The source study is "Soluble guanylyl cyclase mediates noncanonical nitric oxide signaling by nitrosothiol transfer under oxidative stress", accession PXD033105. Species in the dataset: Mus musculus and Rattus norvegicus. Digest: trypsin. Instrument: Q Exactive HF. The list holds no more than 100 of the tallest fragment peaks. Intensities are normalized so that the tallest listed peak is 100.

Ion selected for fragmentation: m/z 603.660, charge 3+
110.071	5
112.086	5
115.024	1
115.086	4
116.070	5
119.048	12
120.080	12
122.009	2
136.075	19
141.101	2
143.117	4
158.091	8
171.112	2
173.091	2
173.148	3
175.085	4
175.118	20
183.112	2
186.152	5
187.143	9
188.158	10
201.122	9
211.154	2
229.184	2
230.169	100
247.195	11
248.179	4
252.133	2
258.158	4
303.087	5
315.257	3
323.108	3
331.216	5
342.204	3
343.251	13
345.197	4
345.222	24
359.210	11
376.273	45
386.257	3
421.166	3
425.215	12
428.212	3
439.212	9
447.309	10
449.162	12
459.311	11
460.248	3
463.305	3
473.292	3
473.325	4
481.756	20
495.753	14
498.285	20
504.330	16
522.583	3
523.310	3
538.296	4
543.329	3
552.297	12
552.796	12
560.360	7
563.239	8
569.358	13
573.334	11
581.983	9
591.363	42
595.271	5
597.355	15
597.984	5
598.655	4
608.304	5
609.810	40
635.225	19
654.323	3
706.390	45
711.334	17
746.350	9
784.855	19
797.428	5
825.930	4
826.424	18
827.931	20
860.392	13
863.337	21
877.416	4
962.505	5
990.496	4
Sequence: [TMT6plex]-ERVC[Methylthio]NLIDSGAK[TMT6plex] (high, 99%)
Modifications: a TMT 6/10/11-plex tag on the N-terminus, methylthio (MMTS) blocking on C4 and a TMT 6/10/11-plex tag on K12
Molecular formula: C70[13C]8H135N19[15N]2O23S2
Observed mass: 1807.958 Da
Stretches of unproven order: V3-N5
Peak identities:
immonium R-NH3 112.086
tag ion 230.169
b2^2 258.158
a1 331.216
b1 359.210
y1 376.273
b5^2 439.212
y2 447.309
b6^2 495.753
b2-NH3 498.285
y3 504.330
b7^2 552.297
b7^2 iso1 552.796
y4 591.363
b3-NH3 597.355
parent-NH3^3 597.984
b8^2 609.810
y5 706.390
b4-NH3 746.350
b5-NH3 860.392
b5 877.416
a6 962.505
b6 990.496